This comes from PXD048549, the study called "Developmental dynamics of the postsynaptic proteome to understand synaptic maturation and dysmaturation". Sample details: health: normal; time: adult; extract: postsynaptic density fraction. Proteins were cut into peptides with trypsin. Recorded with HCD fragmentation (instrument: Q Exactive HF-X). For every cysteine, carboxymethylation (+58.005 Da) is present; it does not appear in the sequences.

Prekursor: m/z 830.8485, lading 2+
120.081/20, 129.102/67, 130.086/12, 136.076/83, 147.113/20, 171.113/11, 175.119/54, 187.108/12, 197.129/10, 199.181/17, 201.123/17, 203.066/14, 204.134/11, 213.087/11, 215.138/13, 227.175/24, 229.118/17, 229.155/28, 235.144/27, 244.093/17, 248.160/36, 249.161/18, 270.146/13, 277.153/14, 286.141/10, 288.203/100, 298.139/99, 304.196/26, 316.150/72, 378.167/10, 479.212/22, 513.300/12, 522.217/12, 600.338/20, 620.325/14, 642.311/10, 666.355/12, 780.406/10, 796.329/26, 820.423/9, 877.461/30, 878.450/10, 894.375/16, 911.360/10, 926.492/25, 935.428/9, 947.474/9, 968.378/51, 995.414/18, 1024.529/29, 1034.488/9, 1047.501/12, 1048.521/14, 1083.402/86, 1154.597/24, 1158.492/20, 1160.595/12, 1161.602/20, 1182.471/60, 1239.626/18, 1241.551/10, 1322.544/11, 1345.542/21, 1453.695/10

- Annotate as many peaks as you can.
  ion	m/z
y1 +R	175.119
y2 +I	288.203
y6	796.329
y7 +D	911.360
y8 +G	968.378
y9 +D	1083.402
y10 +V	1182.471
y11 +Y	1345.542
b2 +DS	203.066
b3 +L	316.150
b4 +Y	479.212
b3-18	298.139
int SL	201.123
int DI	229.118
int LY-28	249.161
int LY	277.153
int YVD	378.167
imm Y	136.076

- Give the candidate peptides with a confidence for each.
  DSLYVDGDCTMDIR
Estimated confidence: 0.99

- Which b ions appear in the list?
  b2, b3 and b4.

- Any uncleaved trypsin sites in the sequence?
  Missed cleavages: none.